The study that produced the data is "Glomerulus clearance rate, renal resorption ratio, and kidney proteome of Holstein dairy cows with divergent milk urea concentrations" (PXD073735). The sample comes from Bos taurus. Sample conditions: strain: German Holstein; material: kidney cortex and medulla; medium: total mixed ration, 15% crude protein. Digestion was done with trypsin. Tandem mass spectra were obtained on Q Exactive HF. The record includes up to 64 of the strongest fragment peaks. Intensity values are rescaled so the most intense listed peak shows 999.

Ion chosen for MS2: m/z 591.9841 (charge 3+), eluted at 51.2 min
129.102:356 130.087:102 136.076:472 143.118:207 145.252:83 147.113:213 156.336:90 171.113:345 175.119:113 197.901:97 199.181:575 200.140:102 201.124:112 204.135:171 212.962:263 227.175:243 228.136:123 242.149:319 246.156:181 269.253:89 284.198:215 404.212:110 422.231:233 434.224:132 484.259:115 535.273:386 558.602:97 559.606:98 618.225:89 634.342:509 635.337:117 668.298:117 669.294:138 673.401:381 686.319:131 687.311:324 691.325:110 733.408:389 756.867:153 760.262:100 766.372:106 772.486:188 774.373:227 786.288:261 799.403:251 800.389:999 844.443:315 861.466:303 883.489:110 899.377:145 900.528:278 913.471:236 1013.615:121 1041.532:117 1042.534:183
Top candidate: N(+0.98)RPSSGSLIQVVTTEGK - good
PTMs: deamidation on N1
Chemical formula: C74H128N22O28
Calculated mass: 1772.9268 Da
Explained intensity: 41%
Interpreted peaks:
129.102 356 y1-H2O
130.087 102 y1-NH3
136.076 472 none
143.118 207 none
145.252 83 none
147.113 213 y1
156.336 90 none
171.113 345 none
175.119 113 none
197.901 97 none
199.181 575 none
200.140 102 none
201.124 112 none
204.135 171 y2
212.962 263 none
227.175 243 none
228.136 123 none
242.149 319 none
246.156 181 none
269.253 89 none
284.198 215 none
404.212 110 none
422.231 233 y8-H2O++
434.224 132 y4
484.259 115 none
535.273 386 y5
558.602 97 none
559.606 98 none
618.225 89 none
634.342 509 y6
635.337 117 none
668.298 117 none
669.294 138 b7-H2O
673.401 381 none
686.319 131 none
687.311 324 b7
691.325 110 none
733.408 389 y7
756.867 153 none
760.262 100 none
766.372 106 none
772.486 188 none
774.373 227 none
786.288 261 none
799.403 251 none
800.389 999 b8
844.443 315 y8-NH3
861.466 303 y8
883.489 110 none
899.377 145 none
900.528 278 none
913.471 236 b9
1013.615 121 none
1041.532 117 b10
1042.534 183 none